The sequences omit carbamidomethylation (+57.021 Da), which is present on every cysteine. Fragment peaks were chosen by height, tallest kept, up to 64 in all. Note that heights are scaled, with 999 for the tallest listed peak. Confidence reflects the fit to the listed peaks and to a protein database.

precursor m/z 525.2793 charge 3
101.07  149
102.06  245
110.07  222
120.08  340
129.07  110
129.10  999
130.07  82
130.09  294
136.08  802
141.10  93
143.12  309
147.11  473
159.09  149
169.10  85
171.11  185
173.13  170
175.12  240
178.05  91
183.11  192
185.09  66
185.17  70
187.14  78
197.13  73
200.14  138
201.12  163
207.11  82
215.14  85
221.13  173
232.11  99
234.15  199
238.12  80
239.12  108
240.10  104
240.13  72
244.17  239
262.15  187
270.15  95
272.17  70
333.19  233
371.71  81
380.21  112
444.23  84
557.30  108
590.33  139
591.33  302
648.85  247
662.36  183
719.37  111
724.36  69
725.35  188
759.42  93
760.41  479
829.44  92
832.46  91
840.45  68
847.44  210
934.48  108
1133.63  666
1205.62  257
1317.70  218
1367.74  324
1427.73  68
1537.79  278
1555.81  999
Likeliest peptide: QQLKEDLEKEWK
Estimated probability: 99%
Monoisotopic mass: 1572.8148 Da
Error: +0.8 ppm
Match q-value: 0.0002
From protein: Retrotransposon hot spot (RHS) protein, putative retrotransposon hot spot protein 4 (RHS4), putative (TB927.1.120, Q8IFI8)
Observed mass: 1572.816 Da
Order not shown by the fragments: L3-D6, K9-E10
Annotated peaks:
| m/z | ion |
|---|---|
| 101.07 | a1 |
| 102.06 | Imm-E |
| 129.10 | y1-H2O |
| 130.09 | y1-NH3 |
| 147.11 | y1 |
| 159.09 | Imm-W |
| 239.12 | b2-H2O |
| 240.10 | b2-NH3 |
| 333.19 | y2 |
| 444.23 | y3-H2O |
| 590.33 | y4 |
| 719.37 | y5 |
| 724.36 | b6-H2O |
| 725.35 | b6-NH3 |
| 832.46 | y6 |
| 1317.70 | y10 |
| 1427.73 | b11 |

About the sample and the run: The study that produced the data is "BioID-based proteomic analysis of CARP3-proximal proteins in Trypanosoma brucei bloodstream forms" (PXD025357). Species of origin: Trypanosoma brucei. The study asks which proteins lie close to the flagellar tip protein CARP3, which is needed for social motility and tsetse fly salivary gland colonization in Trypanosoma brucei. Sample details: material: cells; time: bloodstream form. Digestion of the proteins employed trypsin. Data acquired on Q Exactive. Fragments with a clear isotope pattern were recalculated as singly charged ions.